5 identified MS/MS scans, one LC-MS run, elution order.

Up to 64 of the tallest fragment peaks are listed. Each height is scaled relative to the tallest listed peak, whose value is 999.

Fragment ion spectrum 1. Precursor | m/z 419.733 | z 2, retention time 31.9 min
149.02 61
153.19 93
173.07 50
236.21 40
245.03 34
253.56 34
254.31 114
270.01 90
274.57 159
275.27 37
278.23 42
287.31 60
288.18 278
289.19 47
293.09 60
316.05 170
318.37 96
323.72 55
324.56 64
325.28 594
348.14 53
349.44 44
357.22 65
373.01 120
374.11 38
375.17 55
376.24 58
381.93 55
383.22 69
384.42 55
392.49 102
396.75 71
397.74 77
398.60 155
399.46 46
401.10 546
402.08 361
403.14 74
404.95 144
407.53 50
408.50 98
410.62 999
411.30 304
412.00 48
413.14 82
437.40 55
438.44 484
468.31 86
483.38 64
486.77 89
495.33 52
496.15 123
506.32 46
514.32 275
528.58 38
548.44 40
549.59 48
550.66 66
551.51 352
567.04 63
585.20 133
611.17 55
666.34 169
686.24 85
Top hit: DGDLIATK[Label:13C(6)] (secure)
Ions assigned: 153.19 [y1]; 173.07 [b2]; 236.21 [y2-18]; 254.31 [y2]; 270.01 [b3-18]; 288.18 [b3]; 325.28 [y3]; 383.22 [b4-18]; 401.10 [b4]; 410.62 [parent-18^2+]; 438.44 [y4]; 496.15 [b5-18]; 514.32 [b5]; 551.51 [y5]; 585.20 [b6]; 666.34 [y6]; 686.24 [b7]

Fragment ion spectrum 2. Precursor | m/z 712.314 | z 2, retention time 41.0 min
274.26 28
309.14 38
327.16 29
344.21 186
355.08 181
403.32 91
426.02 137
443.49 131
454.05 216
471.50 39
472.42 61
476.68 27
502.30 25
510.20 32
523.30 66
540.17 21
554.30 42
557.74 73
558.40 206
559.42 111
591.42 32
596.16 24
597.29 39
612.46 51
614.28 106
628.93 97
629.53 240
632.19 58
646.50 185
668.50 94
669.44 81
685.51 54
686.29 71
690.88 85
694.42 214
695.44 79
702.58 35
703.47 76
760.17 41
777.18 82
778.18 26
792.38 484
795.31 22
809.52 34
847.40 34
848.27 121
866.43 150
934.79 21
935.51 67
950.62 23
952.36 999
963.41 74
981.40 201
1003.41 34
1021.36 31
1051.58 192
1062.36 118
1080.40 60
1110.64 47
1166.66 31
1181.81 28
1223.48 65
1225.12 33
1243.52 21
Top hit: EAGDVC[Carbamidomethyl]YADVYR[Label:13C(6)] (secure)
Ions assigned: 327.16 [y2-17]; 344.21 [y2]; 355.08 [b4-18]; 443.49 [y3]; 454.05 [b5-18]; 472.42 [b5]; 558.40 [y4]; 614.28 [b6-18]; 629.53 [y5]; 632.19 [b6]; 703.47 [parent-18^2+]; 777.18 [b7-18]; 778.18 [b7-18 M+1]; 792.38 [y6]; 795.31 [b7]; 848.27 [b8-18]; 866.43 [b8]; 935.51 [y7-17]; 952.36 [y7]; 963.41 [b9-18]; 981.40 [b9]; 1051.58 [y8]; 1062.36 [b10-18]; 1080.40 [b10]; 1166.66 [y9]; 1223.48 [y10]; 1243.52 [b11]

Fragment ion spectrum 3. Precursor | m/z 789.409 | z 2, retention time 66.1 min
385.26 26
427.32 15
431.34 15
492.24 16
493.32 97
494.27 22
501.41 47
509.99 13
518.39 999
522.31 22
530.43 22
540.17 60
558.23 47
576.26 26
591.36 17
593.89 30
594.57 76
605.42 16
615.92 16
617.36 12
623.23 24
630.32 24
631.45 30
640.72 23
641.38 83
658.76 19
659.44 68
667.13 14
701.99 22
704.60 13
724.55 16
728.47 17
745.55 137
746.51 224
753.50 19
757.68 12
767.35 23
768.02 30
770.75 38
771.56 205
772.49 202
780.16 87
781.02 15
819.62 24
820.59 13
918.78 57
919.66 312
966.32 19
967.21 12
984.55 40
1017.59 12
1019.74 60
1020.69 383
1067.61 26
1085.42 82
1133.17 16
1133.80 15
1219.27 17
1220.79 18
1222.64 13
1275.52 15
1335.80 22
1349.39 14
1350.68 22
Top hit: ELDSITPDITPGWK[Label:13C(6)] (secure)
Ions assigned: 493.32 [y4]; 494.27 [y4 M+1]; 530.43 [a5]; 540.17 [b5-18]; 558.23 [b5]; 576.26 [y5-18]; 594.57 [y5]; 631.45 [a6]; 641.38 [b6-18]; 659.44 [b6]; 780.16 [parent-18^2+]; 919.66 [y8]; 984.55 [b9]; 1020.69 [y9]; 1067.61 [b10-18]; 1085.42 [b10]; 1335.80 [y12]

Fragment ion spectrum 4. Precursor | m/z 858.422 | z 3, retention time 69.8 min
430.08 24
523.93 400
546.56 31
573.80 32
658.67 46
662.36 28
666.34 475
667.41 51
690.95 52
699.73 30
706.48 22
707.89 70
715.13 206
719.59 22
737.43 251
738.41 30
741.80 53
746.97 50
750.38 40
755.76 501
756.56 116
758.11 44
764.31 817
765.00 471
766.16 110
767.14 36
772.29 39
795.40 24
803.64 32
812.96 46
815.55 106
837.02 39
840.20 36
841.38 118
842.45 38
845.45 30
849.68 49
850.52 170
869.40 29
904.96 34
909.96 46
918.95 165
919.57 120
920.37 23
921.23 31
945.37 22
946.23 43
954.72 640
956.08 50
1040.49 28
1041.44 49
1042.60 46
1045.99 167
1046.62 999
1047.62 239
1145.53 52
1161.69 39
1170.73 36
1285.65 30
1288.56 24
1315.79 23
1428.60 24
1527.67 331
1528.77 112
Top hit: FNDEHIPDSPYLVPVIAPSDDAR[Label:13C(6)] (probable)
Ions assigned: 523.93 [y10^2+]; 666.34 [y6]; 667.41 [y6 M+1]; 715.13 [b12^2+]; 737.43 [y7]; 755.76 [b13-18^2+ or b13-17^2+]; 764.31 [b13^2+]; 812.96 [b14^2+]; 850.52 [y8]; 918.95 [b16^2+]; 954.72 [b17^2+]; 1046.62 [y10]; 1047.62 [y10 M+1]; 1161.69 [b21^2+]; 1428.60 [b12]; 1527.67 [b13]; 1528.77 [b13 M+1]

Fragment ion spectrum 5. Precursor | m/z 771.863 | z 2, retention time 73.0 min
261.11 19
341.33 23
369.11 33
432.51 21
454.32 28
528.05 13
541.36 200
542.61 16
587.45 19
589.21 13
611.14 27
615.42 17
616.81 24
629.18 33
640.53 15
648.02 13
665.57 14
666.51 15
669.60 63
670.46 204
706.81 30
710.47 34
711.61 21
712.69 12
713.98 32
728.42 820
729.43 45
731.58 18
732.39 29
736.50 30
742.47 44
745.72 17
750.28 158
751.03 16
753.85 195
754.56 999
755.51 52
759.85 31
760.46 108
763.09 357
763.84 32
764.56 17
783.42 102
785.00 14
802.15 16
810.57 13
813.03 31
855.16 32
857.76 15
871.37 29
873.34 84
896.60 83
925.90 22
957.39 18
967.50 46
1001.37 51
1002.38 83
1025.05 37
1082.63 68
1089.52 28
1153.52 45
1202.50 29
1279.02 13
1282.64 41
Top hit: MEEADALIESLC[Carbamidomethyl]R[Label:13C(6)] (secure)
Ions assigned: 341.33 [y2]; 454.32 [y3]; 541.36 [y4]; 629.18 [b6-18]; 670.46 [y5]; 732.39 [a7]; 742.47 [b7-18]; 760.46 [b7]; 763.09 [parent-18^2+]; 783.42 [y6]; 873.34 [b8]; 896.60 [y7]; 967.50 [y8]; 1002.38 [b9]; 1082.63 [y9]; 1089.52 [b10]; 1153.52 [y10]; 1202.50 [b11]; 1282.64 [y11]

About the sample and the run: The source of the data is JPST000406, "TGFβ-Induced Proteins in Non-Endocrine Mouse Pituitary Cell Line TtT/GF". Derived from Mus musculus. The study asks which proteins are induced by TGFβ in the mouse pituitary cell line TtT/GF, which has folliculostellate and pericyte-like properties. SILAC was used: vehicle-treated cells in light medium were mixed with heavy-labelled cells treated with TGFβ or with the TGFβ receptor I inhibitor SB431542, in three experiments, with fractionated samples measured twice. TtT/GF cells SILAC-labelled (light Arg/Lys vs 13C6 Arg/Lys); vehicle (light) mixed with TGFβ or SB431542 (heavy) samples; proteins fractionated into about 24 fractions; LC-MS/MS on LTQ Orbitrap. Sample conditions: strain: TtT/GF; material: cultured cells; silac mix: vehicle (light) and TGFβ (heavy); fraction: fraction 1. The peptides come from proteins digested with trypsin. The mass spectrometer was LTQ Orbitrap. Expect fragment mass errors of up to 0.5 m/z.